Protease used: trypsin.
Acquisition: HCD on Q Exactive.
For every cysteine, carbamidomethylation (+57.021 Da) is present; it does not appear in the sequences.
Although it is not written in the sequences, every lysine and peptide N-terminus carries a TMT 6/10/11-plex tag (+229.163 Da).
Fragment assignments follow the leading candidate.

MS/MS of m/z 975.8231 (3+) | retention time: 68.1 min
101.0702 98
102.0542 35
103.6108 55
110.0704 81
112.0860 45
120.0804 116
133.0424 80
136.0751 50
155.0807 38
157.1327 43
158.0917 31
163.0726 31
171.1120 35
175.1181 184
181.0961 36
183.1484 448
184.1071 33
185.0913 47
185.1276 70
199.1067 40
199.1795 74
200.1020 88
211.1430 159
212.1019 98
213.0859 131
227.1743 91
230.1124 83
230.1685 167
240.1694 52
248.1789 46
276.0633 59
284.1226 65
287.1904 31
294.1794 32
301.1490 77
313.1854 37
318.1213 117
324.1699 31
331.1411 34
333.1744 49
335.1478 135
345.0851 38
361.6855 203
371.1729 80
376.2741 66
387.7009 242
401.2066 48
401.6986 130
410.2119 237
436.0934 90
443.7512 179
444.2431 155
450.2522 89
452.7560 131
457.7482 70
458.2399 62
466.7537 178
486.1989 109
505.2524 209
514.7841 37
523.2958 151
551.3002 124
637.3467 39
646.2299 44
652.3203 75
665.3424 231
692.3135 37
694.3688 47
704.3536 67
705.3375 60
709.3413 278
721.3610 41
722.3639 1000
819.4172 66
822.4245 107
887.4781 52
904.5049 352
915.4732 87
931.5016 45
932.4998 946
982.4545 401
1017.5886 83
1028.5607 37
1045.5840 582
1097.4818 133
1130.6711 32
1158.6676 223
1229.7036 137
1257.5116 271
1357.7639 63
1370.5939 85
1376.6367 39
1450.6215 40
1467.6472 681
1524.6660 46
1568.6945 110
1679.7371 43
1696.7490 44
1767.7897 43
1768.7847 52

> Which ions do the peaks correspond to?
ion	m/z
y1 +R	175.12
y2 +C	335.15
y4 +GI	505.25
y5 +F	652.32
y6 +G	709.34
y7 +L	822.42
y8 +C	982.45
y9 +D	1097.48
y10 +C	1257.51
y11 +I	1370.59
y12 +P	1467.65
y13 +T	1568.69
y14 +Q	1696.75
y15 +A	1767.79
b1 +G	287.19
b2 +Y	450.25
b3 +T	551.30
b4 +N	665.34
b5 +G	722.36
b6 +P	819.42
b7 +I	932.50
b8 +L	1045.58
b9 +L	1158.67
b10 +A	1229.70
b11 +Q	1357.76
y1-NH3	158.09
y2-NH3	318.12
y6-NH3	692.31
y12-NH3	1450.62
y14-NH3	1679.74
b5-H2O	704.35
b5-NH3	705.34
b7-NH3	915.47
b8-NH3	1028.56
a4	637.35
a5	694.37
a7	904.50
a8	1017.59
a9	1130.67
int GP	155.08
int LA-CO	157.13
int LG	171.11
int TP-H2O	181.10
int PI-CO	183.15
int LA	185.13
int TP	199.11
int IL-CO	199.18
int AQ	200.10
int PI	211.14
int QT-H2O	212.10
int IL	227.17
int QT	230.11
int CD	276.06
int AQT	301.15
int LAQ	313.19
int CLG	331.14
int PIC	371.17
int CDC	436.09
int PICD	486.20
int PICDC	646.23
imm Q	101.07
imm R-NH3	112.09
imm F	120.08
imm C(cam)	133.04
imm Y	136.08
tag ion	230.17
y15 M+1	1768.78

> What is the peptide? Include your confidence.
{"GYTNGPILLAQTPICDCLGFGICR": "very high, 99%"}

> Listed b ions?
b1, b2, b3, b4, b5, b6, b7, b8, b9, b10 and b11.